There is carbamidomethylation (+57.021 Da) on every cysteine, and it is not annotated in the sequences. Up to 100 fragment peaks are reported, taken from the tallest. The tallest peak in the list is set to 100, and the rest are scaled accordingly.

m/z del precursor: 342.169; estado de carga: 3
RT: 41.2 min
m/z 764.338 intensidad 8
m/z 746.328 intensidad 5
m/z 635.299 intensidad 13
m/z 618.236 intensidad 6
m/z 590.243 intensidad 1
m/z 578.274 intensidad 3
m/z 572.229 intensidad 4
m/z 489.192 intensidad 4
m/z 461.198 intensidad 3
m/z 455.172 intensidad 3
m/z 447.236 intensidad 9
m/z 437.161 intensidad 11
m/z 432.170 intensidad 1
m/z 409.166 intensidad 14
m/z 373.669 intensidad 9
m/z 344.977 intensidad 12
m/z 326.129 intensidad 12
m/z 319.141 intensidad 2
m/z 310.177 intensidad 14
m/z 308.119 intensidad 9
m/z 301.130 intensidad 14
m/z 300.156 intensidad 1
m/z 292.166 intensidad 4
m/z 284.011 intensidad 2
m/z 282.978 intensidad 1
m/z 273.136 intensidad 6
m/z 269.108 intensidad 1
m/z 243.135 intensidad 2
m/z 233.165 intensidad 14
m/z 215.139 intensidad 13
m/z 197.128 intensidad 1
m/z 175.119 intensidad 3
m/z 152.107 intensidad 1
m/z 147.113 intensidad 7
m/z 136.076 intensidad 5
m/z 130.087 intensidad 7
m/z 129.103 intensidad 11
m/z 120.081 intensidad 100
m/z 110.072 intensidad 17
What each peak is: 110.072 -> immonium H; 120.081 -> immonium F; 129.103 -> y1-H2O; 130.087 -> y1-NH3; 136.076 -> immonium Y; 147.113 -> y1; 215.139 -> LE-CO internal; 233.165 -> a2; 243.135 -> LE internal; 269.108 -> MH internal; 273.136 -> HY-CO internal; 292.166 -> y2-H2O; 300.156 -> LEG internal; 301.130 -> HY internal; 310.177 -> y2; 326.129 -> GMH internal; 373.669 -> y6-H2O^2+; 432.170 -> MHY internal; 447.236 -> y3; 455.172 -> EGMH internal; 489.192 -> GMHY internal; 635.299 -> y5; 746.328 -> y6-H2O; 764.338 -> y6
Putative peptide: FLEGMHYK (firm)
Modified residues: none; Molecular formula: C48H69N11O12S; Calculated monoisotopic mass: 1023.4848 Da; Explained intensity: 80%; Bonds covered: 5 of 7; Protein's organism: Homo sapiens; Observed mass: 1023.485 Da; Stretches of unproven order: F1-L2, G4-M5

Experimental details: The sample material stems from Homo sapiens. The fragmentation method was HCD.